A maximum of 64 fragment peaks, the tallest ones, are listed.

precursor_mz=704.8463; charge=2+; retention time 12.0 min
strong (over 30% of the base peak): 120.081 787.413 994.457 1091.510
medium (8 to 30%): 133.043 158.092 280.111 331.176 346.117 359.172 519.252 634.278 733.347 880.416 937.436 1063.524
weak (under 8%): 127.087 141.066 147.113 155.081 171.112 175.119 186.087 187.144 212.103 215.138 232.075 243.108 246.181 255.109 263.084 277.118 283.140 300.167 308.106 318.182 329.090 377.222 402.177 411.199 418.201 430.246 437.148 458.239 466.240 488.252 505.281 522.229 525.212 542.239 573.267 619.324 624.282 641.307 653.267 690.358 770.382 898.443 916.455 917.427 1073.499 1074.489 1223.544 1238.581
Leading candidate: LGFPGGFVDTQDR
Chance of being right: 99%
Runners-up: -
Modified residues: none
Bond coverage: 10 of 12
Measured neutral mass: 1407.678 Da
Residues whose order the peaks leave open: L1-G2, Q11-D12
Annotation:
y10 1091.510
y9 994.457
Imm-F 120.081
y5 634.278
y6 733.347
y4 519.252
y8 937.436
internal-GFPG 359.172
y1-NH3 158.092
y7 880.416
y1 175.119
internal-PGG 212.103
internal-PG 155.081
y11 1238.581
y10-H2O 1073.499
internal-PGGFVD 573.267
internal-PGGFV 458.239
b2 171.112
b3-H2O 300.167
y3 418.201
internal-PG-CO 127.087
b3 318.182
y10-NH3 1074.489

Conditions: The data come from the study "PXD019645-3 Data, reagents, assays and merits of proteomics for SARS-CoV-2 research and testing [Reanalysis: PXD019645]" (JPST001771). Conditions of this sample: material: cells. Protease used: trypsin. The instrument used was Orbitrap Fusion Lumos.